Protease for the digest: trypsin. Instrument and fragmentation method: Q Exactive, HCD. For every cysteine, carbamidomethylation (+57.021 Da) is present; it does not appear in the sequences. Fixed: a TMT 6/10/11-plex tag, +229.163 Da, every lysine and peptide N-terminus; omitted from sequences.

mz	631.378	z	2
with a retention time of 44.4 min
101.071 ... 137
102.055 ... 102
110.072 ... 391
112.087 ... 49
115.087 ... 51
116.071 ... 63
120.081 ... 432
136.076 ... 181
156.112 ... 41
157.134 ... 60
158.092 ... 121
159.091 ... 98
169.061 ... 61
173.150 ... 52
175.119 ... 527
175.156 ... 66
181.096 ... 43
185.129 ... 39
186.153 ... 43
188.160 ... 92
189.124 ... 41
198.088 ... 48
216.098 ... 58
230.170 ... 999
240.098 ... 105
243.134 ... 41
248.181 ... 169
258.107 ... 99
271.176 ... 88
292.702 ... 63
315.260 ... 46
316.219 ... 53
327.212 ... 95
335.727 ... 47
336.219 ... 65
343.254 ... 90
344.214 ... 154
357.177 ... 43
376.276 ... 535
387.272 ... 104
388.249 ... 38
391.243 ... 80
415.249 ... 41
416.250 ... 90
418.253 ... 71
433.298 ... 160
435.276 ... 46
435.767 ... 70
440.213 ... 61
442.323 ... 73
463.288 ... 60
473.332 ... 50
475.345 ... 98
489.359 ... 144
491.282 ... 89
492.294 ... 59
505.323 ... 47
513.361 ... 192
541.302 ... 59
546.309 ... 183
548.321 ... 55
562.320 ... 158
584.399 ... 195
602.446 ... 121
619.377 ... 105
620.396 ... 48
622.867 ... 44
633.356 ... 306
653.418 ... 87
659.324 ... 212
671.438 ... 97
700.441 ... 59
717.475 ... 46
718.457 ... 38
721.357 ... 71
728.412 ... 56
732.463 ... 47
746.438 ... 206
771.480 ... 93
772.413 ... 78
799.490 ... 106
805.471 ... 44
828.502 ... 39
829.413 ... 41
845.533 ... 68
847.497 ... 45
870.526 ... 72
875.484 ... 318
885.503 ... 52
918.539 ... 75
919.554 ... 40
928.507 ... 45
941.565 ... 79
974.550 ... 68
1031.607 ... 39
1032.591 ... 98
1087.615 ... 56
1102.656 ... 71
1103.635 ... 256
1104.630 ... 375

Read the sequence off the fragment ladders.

At charge 2+, a precursor m/z of 631.378 gives a neutral mass of 1260.741 Da.

y series, read from the C-terminus, beginning at water plus a proton (19.018):
y1 175.119: +156.101 = R
y3 387.272: +212.153 = maybe L/I + V; order not shown
y 700.441: +313.169 = residues left unassigned
y 771.480: +71.039 = A
y 918.539: +147.059 = F
Taking the last y ion from MH+ leaves 343.21 = N with the terminal +229.16

Take a proton (1.007) as the start and read the b series from the N-terminus:
b1 344.214: +343.207 = N with the terminal +229.16
b2 491.282: +147.068 = F
b3 562.320: +71.038 = A
b4 633.356: +71.036 = A
b5 746.438: +113.082 = L/I
b6 875.484: +129.046 = E
b7 974.550: +99.066 = V
How far from the last b ion to MH+ minus water? 269.19 = maybe L/I + R; order not shown

The complement of y 175.119 lies 113.09 from b 974.550: L/I

The peptide in the match is NFAALEVLR, at 1260.739 Da by calculation. These steps cannot tell L from I.

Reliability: high
Peaks accounted for: 102.06 immonium E, 112.09 immonium R-NH3, 120.08 immonium F, 158.09 y1-NH3, 175.12 y1, 230.17 cleaved tag, 271.18 y2-NH3, 316.22 a1, 344.21 b1, 387.27 y3, 463.29 a2, 491.28 b2, 562.32 b3, 622.87 precursor-NH3(2+), 633.36 b4, 700.44 y6, 746.44 b5, 771.48 y7, 875.48 b6, 918.54 y8, 974.55 b7